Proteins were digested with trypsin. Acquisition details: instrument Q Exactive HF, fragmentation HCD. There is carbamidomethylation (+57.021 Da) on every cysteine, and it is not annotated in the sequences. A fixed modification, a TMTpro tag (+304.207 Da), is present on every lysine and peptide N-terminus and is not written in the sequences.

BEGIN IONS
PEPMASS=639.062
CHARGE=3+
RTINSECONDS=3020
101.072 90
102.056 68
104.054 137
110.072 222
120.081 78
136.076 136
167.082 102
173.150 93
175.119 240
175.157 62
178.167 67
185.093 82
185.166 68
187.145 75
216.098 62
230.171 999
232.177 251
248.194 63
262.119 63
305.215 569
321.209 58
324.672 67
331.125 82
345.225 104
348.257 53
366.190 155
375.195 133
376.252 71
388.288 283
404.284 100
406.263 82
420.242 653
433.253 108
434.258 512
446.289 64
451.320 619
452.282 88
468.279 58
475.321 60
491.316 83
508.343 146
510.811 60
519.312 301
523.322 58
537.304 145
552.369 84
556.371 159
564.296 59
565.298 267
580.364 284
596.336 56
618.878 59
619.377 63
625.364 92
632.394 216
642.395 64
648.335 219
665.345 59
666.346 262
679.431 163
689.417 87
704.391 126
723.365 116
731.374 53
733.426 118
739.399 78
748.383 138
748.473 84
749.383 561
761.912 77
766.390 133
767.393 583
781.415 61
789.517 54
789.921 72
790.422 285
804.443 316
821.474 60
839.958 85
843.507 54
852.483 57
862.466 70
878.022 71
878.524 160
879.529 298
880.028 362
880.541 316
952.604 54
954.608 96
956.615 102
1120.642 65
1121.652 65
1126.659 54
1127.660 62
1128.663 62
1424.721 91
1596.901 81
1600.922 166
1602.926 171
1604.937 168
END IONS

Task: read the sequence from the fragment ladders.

The precursor sits at m/z 639.062 with charge 3+, so the neutral mass is 1914.164 Da.

The y ions, taken from the C-terminus, build up from water plus a proton (19.018):
y1 451.320: +432.302 = K(+304.21)
y2 580.364: +129.044 = E
y3 679.431: +99.067 = V
Step from the final y ion to the whole peptide (MH+): 1235.74 = a gap (residues unknown)

b-ion series, N-terminus onward, starting at 1.007 (a proton):
b1 420.242: +419.235 = D with the terminal +304.21
b2 519.312: +99.070 = V
b3 632.394: +113.082 = L/I
b4 689.417: +57.023 = G
b5 804.443: +115.026 = D

The complement of y 679.431 lies 432.30 from b 804.443: K(+304.21)

The match is the peptide DVLGDKVEK. Its calculated mass is 1914.161 Da. The mass differences alone cannot distinguish L from I.

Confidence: 99%
Peaks accounted for:
  451.320 y(1) +K
  580.364 y(2) +E
  679.431 y(3) +V
  556.371 y(4)++ +K
  642.395 y(6)++ +GD
  748.473 y(8)++ +VL
  420.242 b(1) +D
  519.312 b(2) +V
  632.394 b(3) +L
  689.417 b(4) +G
  804.443 b(5) +D
  618.878 b(6)++ +K
  491.316 a(2)
  102.056 imm E
  305.215 cleaved tag
  619.377 b(6)++ M+1